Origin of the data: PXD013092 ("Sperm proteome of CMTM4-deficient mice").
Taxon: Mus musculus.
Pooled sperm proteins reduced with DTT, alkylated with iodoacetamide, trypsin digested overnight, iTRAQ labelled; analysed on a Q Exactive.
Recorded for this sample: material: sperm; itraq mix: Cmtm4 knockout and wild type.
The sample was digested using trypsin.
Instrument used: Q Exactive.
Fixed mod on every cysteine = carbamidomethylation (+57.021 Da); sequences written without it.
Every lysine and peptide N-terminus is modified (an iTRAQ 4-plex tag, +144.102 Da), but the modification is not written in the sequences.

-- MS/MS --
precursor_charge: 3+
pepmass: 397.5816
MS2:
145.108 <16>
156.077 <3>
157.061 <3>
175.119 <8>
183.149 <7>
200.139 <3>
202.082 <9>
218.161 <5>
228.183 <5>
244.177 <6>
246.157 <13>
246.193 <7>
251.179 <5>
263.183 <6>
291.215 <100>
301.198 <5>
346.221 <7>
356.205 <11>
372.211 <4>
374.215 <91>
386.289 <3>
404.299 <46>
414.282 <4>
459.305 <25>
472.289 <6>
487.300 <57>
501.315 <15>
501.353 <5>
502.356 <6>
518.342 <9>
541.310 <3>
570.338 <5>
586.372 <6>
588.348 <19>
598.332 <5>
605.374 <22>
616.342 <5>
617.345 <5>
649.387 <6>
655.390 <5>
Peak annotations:
291.215 → y_1 +K
404.299 → y_2 +L
518.342 → y_3 +N
605.374 → y_4 +S
246.157 → b_1 +T
374.215 → b_2 +Q
487.300 → b_3 +L
586.372 → b_4 +V
386.289 → y_2-H2O
501.315 → y_3-NH3
588.348 → y_4-NH3
356.205 → b_2-H2O
655.390 → b_5-H2O
218.161 → a_1
346.221 → a_2
459.305 → a_3
202.082 → internal SN
145.108 → whole tag
ID: TQLVSNLK (firm, 99%)
PTMs: only the fixed ones; Elemental formula: C47[13C]6H95N13[15N]2O15; Precursor error: -3.7 ppm; Cleavages seen: 7 of 7; Precursor neutral mass: 1189.723 Da